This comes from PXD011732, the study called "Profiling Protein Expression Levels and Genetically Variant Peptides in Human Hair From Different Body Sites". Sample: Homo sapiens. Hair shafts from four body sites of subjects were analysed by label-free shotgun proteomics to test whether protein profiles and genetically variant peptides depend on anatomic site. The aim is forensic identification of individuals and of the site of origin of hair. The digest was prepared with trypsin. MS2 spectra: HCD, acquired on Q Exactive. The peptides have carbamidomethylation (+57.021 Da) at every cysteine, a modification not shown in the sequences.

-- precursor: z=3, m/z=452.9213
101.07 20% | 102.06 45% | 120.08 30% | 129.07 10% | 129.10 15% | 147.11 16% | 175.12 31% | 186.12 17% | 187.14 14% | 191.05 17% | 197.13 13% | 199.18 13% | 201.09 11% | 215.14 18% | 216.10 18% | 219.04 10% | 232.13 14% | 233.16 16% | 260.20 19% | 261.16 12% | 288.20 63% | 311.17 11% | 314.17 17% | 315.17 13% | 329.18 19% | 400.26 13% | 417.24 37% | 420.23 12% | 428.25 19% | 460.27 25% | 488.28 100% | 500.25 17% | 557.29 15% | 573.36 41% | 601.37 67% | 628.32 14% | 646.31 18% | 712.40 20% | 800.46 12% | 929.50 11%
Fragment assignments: 101.07 -> imm Q, 102.06 -> imm E, 175.12 -> y1, 187.14 -> a2, 197.13 -> b2-H2O, 201.09 -> int(EA), 215.14 -> b2, 216.10 -> int(TN), 288.20 -> y2, 311.17 -> b3-H2O, 314.17 -> int(LAE), 315.17 -> int(TNV), 329.18 -> b3, 400.26 -> a4, 417.24 -> y3, 428.25 -> b4, 488.28 -> y4, 557.29 -> b5, 601.37 -> y5, 712.40 -> y6-NH3, 800.46 -> y7, 929.50 -> y8
First choice: ITNVEAQLAEIR
Confidence in the match: 99%
Competing matches: none close
Modified residues: none
Calculated monoisotopic mass: 1355.7409 Da
Precursor error: +0.9 ppm
Intensity explained: 65%
Backbone bonds with an ion: 9 of 11
Observed mass: 1355.742 Da
Peptide ends: one end was not made by the enzyme
Order not fixed by the main ion series: I1-T2, A6-Q7